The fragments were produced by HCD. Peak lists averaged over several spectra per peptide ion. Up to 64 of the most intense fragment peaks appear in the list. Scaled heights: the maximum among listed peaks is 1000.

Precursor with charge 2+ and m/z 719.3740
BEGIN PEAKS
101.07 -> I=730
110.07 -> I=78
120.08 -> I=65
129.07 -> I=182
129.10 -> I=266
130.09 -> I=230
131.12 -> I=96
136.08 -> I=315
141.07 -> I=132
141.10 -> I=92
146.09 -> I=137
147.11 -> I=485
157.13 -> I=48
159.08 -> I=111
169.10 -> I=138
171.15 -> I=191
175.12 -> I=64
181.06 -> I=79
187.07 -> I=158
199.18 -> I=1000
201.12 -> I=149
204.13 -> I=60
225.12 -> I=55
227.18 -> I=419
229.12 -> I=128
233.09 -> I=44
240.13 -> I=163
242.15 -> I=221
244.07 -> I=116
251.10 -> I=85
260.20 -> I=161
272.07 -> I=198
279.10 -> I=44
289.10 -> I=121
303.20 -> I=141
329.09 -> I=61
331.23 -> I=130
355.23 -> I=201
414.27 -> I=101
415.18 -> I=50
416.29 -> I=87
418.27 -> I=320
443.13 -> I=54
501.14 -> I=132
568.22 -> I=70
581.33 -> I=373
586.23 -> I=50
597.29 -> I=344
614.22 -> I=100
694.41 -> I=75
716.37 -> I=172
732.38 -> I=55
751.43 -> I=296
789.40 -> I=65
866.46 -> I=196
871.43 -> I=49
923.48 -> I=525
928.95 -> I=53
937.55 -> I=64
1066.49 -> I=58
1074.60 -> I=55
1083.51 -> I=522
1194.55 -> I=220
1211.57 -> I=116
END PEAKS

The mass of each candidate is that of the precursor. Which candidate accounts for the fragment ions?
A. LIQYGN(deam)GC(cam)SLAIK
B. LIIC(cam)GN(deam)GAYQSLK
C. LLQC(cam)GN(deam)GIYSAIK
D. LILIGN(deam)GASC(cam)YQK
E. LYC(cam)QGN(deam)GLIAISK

Choice C, LLQC(cam)GN(deam)GIYSAIK.

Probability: 0.99
Assigned peaks:
mz,ion
101.07,immonium Q
129.10,y1-H2O+
130.09,y1-NH3+
136.08,immonium Y
141.07,internal SA-H2O
147.11,y1+
159.08,internal SA
199.18,a2+
227.18,b2+
233.09,internal YS-H2O
242.15,internal LQ
251.10,internal YS
260.20,y2+
289.10,internal QC(cam)
331.23,y3+
355.23,b3+
418.27,y4+
581.33,y5+
597.29,y11-H2O++
694.41,y6+
751.43,y7+
866.46,y8+
923.48,y9+
1066.49,y10-NH3+
1083.51,y10+
1194.55,y11-NH3+
1211.57,y11+